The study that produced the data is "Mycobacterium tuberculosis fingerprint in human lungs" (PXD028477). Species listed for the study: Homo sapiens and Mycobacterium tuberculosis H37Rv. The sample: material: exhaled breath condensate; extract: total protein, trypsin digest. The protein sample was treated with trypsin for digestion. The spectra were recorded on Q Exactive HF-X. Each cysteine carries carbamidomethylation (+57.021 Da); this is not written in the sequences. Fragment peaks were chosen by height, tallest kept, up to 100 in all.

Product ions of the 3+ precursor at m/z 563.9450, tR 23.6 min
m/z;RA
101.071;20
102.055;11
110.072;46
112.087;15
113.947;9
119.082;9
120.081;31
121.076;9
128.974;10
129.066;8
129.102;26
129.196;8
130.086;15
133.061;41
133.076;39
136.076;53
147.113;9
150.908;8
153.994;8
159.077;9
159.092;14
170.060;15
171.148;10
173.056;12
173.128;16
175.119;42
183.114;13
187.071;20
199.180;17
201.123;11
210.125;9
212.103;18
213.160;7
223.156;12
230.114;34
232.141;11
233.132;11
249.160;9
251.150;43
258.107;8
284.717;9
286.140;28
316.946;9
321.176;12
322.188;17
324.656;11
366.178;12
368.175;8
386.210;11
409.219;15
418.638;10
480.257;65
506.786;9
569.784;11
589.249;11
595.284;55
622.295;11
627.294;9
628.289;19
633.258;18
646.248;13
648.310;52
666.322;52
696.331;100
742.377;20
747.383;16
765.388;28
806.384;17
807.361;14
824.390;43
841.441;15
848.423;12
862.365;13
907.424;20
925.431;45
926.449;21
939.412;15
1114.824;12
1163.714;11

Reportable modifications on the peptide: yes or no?
No.

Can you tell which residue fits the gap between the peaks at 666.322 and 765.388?
A residue mass of 99.068, that of valine (V), matches the observed gap of 99.066.

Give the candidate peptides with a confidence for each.
LHDAGATVTQTDASFR
Match probability: 0.99

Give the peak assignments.
101.071 → immonium Q
110.072 → immonium H
112.087 → immonium R-NH3
120.081 → immonium F
129.066 → AG internal
159.077 → AS internal
173.128 → TV-CO internal
175.119 → y1
183.114 → TV-H2O internal
187.071 → DA internal
201.123 → TV internal
212.103 → TQ-H2O internal
223.156 → a2
230.114 → TQ internal
251.150 → b2
322.188 → y2
324.656 → b7-H2O²⁺
366.178 → b3
409.219 → y3
480.257 → y4
595.284 → y5
648.310 → b7-H2O
666.322 → b7
696.331 → y6
747.383 → b8-H2O
765.388 → b8
806.384 → y7-H2O
807.361 → y7-NH3
824.390 → y7
848.423 → b9-H2O
907.424 → y8-H2O
925.431 → y8

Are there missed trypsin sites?
Missed cleavages: none.